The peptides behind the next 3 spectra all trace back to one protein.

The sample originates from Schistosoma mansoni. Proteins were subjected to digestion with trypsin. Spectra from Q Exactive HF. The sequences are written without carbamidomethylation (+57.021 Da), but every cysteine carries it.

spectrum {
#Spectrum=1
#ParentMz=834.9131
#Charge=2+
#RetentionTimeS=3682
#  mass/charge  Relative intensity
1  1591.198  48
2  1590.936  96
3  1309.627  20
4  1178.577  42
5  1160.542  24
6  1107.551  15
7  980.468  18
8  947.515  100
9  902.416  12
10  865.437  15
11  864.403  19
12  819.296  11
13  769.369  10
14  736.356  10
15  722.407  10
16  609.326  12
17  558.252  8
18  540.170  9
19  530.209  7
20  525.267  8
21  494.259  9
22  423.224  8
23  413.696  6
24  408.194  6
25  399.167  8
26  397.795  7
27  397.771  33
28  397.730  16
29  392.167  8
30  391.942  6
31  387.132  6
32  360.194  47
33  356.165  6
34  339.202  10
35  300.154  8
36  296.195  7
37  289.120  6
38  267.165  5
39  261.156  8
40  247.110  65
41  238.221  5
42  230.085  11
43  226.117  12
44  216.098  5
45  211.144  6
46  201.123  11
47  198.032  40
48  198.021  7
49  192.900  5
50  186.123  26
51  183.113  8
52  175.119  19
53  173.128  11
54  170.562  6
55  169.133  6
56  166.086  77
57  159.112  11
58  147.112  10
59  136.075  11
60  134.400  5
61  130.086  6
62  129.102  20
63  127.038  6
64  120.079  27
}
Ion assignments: y1 (147.112), y5 (609.326), y6 (722.407), y8 (947.515), y9 (1107.551), y10 (1178.577), y11 (1309.627), b2 (247.110), b3 (360.194), y1-H2O (129.102), y1-NH3 (130.086), b2-CH4SO (183.113), b3-CH4SO (296.195), LGE internal (300.154), PQL internal (339.202), M(ox)LM internal (392.167), PQLGE internal (525.267), Y immonium (136.075)
Plausible peptides:
* VM(ox)LMACPQLGELYK (99%)
Apparently also in the isolation window: NVDM(ox)SEEM(ox)QQDAIDAATQAFEK (3+), giving y3 (423.224), y4 (494.259), y8 (865.437), y9 (980.468)

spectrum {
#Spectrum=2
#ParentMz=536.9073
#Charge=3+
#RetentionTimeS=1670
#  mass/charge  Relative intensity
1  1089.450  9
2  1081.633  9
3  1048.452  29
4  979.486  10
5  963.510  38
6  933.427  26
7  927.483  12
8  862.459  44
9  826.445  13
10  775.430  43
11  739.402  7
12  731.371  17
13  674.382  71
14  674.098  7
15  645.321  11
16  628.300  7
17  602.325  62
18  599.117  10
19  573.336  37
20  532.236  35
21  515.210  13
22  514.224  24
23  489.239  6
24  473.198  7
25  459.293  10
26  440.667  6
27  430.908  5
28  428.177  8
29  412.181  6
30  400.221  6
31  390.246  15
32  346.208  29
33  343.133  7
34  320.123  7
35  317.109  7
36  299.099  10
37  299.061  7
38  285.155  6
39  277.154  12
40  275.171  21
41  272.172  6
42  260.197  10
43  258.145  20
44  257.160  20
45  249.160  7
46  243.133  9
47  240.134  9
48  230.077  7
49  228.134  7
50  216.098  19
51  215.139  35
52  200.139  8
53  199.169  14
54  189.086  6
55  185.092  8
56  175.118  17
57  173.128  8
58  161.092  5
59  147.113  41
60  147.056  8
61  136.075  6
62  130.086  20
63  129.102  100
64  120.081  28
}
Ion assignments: y1 (175.118), y3 (390.246), y5 (602.325), y6 (731.371), y8 (933.427), y9 (1048.452), b2 (243.133), a2 (215.139), GFD internal (320.123), F immonium (120.081)
Plausible peptides:
* LENGFDSDEPDSKR (99%)
Apparently also in the isolation window: SKDNSLTSTTNLAQK (3+), giving y1 (147.113), y2 (275.171), y3 (346.208), y4 (459.293), b5 (532.236), y5 (573.336), b6 (645.321), y6 (674.382), y7 (775.430), y8 (862.459), y9 (963.510)

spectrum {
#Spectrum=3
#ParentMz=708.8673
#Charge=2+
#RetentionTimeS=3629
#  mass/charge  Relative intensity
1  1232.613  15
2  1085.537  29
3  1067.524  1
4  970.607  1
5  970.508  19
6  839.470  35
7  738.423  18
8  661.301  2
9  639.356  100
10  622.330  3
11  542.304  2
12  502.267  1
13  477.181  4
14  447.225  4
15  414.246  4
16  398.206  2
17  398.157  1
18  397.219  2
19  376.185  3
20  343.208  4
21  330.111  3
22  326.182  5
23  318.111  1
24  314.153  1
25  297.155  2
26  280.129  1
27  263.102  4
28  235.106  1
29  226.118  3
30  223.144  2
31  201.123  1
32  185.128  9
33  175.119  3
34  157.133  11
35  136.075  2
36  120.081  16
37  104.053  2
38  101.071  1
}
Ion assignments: y1 (175.119), y3 (343.208), y4 (414.246), y5 (542.304), y6 (639.356), y7 (738.423), y8 (839.470), y9 (970.508), y10 (1085.537), y11 (1232.613), b2 (185.128), b4 (447.225), y3-NH3 (326.182), y4-NH3 (397.219), y6-NH3 (622.330), y10-H2O (1067.524), b6-H2O (661.301), a2 (157.133), TV internal (201.123), PQ internal (226.118), FD-CO internal (235.106), FD internal (263.102), PQA internal (297.155), LFD internal (376.185), Q immonium (101.071), M immonium (104.053), F immonium (120.081)
Plausible peptides:
* ALFDMTVPQAPAR (99%)

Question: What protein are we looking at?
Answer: Putative p30 dbc protein (G4VSY1).

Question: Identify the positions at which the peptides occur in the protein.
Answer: VMLMACPQLGELYK (201-214), LENGFDSDEPDSKR (580-593), ALFDMTVPQAPAR (713-725).

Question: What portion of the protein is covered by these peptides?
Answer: The peptides include 41 of the 880 residues of the protein (5%).